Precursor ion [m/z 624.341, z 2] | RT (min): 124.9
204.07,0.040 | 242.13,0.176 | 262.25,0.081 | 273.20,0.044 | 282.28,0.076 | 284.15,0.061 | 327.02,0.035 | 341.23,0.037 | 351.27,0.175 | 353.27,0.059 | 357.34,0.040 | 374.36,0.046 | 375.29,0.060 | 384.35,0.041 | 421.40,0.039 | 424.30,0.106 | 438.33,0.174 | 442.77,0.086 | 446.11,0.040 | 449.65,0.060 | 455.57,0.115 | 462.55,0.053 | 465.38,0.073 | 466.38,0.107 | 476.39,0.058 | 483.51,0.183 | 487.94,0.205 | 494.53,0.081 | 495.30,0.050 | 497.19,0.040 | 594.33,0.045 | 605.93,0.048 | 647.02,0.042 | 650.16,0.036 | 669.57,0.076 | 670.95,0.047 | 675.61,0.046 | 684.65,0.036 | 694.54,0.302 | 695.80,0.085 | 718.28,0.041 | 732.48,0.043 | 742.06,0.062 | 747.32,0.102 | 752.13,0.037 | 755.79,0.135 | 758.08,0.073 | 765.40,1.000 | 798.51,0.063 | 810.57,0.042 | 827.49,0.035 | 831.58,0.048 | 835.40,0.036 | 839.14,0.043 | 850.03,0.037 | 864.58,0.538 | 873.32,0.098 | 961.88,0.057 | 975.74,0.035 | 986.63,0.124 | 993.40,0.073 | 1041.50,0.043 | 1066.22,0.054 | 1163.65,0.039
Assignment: AALQVADGFISR
Conf.: near certain
Runners-up: -
Mods: none; Chemical formula: C55H90N16O17; Share of listed intensity explained: 50%; Bond coverage: 6 of 11; Protein match: Macrophage-capping protein (Capg, P24452); Residues: 312-323; Neutral mass: 1246.667 Da; Specificity: one end was not made by the enzyme
Marked peaks:
* 765.40 = y7
* 864.58 = y8
* 694.54 = y6
* 487.94 = y9-H2O++
* 483.51 = b5
* 986.63 = b10
* 455.57 = a5
* 466.38 = b5-NH3
* 873.32 = b9
* 262.25 = y2
* 669.57 = b7
* 465.38 = b5-H2O
* 375.29 = y3
* 384.35 = b4
* 357.34 = y3-H2O

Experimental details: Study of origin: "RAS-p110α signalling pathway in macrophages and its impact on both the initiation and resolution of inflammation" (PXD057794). The sample derives from Mus musculus. The digest was prepared with trypsin. The mass spectrometer was Q Exactive. Fragment masses are of low resolution, good to about 0.5 m/z.